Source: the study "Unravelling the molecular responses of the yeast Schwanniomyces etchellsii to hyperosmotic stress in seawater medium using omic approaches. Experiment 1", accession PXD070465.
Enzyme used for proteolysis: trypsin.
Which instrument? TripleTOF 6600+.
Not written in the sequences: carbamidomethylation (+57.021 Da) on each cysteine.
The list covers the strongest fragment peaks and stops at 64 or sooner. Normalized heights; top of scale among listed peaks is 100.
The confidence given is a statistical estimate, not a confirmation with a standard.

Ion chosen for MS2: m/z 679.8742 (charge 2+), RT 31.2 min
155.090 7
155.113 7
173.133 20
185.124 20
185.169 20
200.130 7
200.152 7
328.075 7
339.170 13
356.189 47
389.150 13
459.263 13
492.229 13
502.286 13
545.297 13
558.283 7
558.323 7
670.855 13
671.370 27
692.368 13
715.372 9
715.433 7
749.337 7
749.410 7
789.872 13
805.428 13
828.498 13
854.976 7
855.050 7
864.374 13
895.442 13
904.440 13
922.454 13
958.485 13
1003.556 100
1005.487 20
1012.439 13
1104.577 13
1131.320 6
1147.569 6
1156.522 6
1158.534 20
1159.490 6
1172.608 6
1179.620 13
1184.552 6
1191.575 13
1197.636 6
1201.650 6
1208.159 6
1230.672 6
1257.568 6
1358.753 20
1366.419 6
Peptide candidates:
1. QNLPTLFADAIR, 90%
Modifications: none
Elemental formula: C61H99N17O18
Mass error: -1.1 ppm
Intensity explained: 34%
Bonds covered: 4 of 11
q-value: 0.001
Peak identities:
y5	545.30
y6	692.37
y9	1003.56
y9++	502.29
y11	1230.67
b3	356.19
b3-NH3	339.17
p-H2O++	670.86
p-NH3++	671.37